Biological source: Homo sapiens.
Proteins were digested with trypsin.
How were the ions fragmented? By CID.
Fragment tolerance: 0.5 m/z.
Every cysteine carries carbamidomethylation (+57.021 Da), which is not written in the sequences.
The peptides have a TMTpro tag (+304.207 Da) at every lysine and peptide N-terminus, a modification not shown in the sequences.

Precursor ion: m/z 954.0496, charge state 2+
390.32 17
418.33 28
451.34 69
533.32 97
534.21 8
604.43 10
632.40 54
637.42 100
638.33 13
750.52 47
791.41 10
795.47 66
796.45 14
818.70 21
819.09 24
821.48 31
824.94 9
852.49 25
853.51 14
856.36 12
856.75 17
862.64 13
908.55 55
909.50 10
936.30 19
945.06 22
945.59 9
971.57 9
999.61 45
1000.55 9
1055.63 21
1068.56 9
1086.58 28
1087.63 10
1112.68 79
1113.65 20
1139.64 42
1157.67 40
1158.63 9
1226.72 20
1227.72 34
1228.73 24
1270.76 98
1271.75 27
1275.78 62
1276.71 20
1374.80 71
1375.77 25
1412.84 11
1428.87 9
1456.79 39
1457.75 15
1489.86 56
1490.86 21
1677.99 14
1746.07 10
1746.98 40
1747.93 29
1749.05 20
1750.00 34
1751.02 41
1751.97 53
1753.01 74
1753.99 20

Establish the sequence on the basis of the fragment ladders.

Precursor: m/z 954.0496; charge: 2+; neutral mass: 1906.085 Da.

y series, read from the C-terminus, starting from water plus a proton (19.018):
y1 451.34: +432.32 = K(+304.21)
y2 637.42: +186.08 = W
y3 750.52: +113.10 = L/I
y4 821.48: +70.96 = A
y5 908.55: +87.07 = S
y6 1055.63: +147.08 = F
y7 1112.68: +57.05 = G
y8 1275.78: +163.10 = Y
y9 1374.80: +99.02 = V
y10 1489.86: +115.06 = D
Step from the last y ion to MH+: 417.23 = L/I with the terminal +304.21

Take a proton (1.007) as the start and read the b series from the N-terminus:
b1 418.33: +417.32 = L/I with the terminal +304.21
b2 533.32: +114.99 = D
b3 632.40: +99.08 = V
b4 795.47: +163.07 = Y
b5 852.49: +57.02 = G
b6 999.61: +147.12 = F
b7 1086.58: +86.97 = S
b8 1157.67: +71.09 = A
b9 1270.76: +113.09 = L/I
b10 1456.79: +186.03 = W
Subtract the last b ion from the whole peptide (MH+, less water): 432.29 = K(+304.21)

Assigned peptide IDVYGFSALWK, theoretical mass 1906.085 Da. The mass differences alone cannot distinguish L from I.

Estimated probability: 0.99
Explained peaks:
390.32  a1
418.33  b1
451.34  y1
533.32  b2
534.21  b2 iso1
604.43  a3
632.40  b3
637.42  y2
638.33  y2 iso1
750.52  y3
795.47  b4
796.45  b4 iso1
821.48  y4
852.49  b5
853.51  b5 iso1
908.55  y5
909.50  y5 iso1
945.06  prec-H2O²⁺
971.57  a6
999.61  b6
1000.55  b6 iso1
1055.63  y6
1068.56  b7-H2O
1086.58  b7
1087.63  b7 iso1
1112.68  y7
1113.65  y7 iso1
1139.64  b8-H2O
1157.67  b8
1158.63  b8 iso1
1270.76  b9
1271.75  b9 iso1
1275.78  y8
1276.71  y8 iso1
1374.80  y9
1375.77  y9 iso1
1456.79  b10
1457.75  b10 iso1
1489.86  y10
1490.86  y10 iso1